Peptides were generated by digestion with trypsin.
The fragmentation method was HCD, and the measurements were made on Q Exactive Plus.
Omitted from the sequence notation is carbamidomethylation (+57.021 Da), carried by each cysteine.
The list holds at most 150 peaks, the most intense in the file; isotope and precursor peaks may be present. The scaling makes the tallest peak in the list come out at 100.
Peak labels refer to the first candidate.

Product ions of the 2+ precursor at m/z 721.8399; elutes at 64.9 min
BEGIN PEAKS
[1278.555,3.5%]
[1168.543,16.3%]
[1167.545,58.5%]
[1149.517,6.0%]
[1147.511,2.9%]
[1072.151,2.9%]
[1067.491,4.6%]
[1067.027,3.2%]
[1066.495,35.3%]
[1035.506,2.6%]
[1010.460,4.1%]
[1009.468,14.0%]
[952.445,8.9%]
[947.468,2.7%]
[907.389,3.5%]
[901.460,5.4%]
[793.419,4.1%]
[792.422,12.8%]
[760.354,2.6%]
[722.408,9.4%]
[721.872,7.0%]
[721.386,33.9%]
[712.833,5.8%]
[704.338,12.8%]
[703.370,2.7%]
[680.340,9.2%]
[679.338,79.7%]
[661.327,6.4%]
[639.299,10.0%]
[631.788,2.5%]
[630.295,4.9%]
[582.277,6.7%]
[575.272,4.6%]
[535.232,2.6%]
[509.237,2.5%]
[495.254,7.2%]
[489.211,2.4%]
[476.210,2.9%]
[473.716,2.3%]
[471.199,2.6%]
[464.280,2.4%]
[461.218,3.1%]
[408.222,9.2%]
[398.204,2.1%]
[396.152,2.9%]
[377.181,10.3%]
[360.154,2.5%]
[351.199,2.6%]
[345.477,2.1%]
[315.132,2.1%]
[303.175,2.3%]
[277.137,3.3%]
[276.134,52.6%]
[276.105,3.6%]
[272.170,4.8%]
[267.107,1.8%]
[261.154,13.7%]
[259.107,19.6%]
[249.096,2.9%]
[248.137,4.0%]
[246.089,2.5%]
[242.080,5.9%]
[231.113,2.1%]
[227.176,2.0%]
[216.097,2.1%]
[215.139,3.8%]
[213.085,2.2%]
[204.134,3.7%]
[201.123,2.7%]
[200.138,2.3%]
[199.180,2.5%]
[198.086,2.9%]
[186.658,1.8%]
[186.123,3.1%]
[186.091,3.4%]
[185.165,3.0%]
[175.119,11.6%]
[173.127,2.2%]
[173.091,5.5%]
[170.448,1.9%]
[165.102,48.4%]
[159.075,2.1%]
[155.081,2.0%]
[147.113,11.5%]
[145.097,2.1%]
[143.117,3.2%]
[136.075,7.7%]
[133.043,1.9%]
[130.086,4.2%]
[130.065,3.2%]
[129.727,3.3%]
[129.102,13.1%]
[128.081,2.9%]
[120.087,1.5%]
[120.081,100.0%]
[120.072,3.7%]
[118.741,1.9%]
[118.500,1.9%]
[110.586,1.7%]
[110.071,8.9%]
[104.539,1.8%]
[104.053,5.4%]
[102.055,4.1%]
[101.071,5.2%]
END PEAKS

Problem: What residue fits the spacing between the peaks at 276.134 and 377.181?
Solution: That is a gap of 101.047, so it matches threonine (T) (residue mass 101.048).

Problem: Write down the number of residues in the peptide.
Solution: Length: 14 residues.

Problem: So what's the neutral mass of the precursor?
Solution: 1441.665 Da [(m/z − 1.00728) × 2].

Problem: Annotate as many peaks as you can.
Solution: Imm-Q (101.07); Imm-F (120.08); y1-H2O (129.10); y1-NH3 (130.09); Imm-C(cam) (133.04); y1 (147.11); int TG (159.08); y2-H2O (186.12); int TGG-H2O (198.09); y2 (204.13); int TGG (216.10); a2 (248.14); b2-NH3 (259.11); y3 (261.15); b2 (276.13); b2 M+1 (277.14); b3-NH3 (360.15); b3 (377.18); y4 (408.22); int PSSFG (476.21); y5 (495.25); y12-H2O++ (575.27); y13-H2O++ (639.30); y7-H2O (661.33); y7 (679.34); y7 M+1 (680.34); prec-H2O++ (712.83); y8 (792.42); y8 M+1 (793.42); y9 (952.45); y10 (1009.47); y11 (1066.50); y11 M+1 (1067.49); y12 (1167.55); y12 M+1 (1168.54); b13-H2O (1278.56)

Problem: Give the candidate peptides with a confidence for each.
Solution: FQTGGCLPSSFGGK
Estimated probability: 99%